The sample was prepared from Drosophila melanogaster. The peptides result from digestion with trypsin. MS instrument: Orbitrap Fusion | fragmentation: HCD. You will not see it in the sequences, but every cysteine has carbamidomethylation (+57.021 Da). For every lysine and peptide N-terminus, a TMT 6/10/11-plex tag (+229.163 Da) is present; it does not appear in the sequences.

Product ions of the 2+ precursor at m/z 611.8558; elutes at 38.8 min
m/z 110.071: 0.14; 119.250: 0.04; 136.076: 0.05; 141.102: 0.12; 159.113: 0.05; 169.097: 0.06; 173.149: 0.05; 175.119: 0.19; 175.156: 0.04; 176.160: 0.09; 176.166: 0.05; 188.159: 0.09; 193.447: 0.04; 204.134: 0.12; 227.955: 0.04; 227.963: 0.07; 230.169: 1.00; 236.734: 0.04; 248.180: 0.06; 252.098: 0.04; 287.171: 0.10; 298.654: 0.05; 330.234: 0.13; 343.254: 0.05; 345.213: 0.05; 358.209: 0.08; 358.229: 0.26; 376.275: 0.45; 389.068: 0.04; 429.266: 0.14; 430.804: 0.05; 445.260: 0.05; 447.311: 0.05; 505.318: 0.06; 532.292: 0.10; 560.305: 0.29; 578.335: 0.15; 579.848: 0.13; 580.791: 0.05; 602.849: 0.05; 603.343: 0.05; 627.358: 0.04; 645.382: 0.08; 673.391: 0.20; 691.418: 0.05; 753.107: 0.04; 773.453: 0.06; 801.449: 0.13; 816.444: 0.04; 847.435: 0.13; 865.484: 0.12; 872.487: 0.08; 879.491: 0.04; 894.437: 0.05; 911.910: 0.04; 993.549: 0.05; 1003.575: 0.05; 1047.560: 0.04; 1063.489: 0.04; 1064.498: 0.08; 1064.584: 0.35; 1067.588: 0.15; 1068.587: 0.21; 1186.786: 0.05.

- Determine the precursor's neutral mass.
  The expression (m/z − 1.00728) × 2 evaluates to 1221.697 Da.

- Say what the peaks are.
  - intact tag, 230.169
- a_1, 330.234
- b_1, 358.229
- y_1, 376.275
- b_2, 445.260
- b_3, 532.292
- y_3, 578.335
- precursor-18^2, 602.849
- precursor-17^2, 603.343
- b_4, 645.382
- y_4, 691.418
- b_6, 847.435
- y_6, 865.484

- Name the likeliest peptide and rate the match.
  QSSLSDK
Probability: 98%
Other contenders: -

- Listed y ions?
  y1, y3, y4 and y6.

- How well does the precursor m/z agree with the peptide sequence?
  The theoretical value, m/z 611.8558, yields a relative error of 0.0 ppm.

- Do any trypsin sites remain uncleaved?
  No.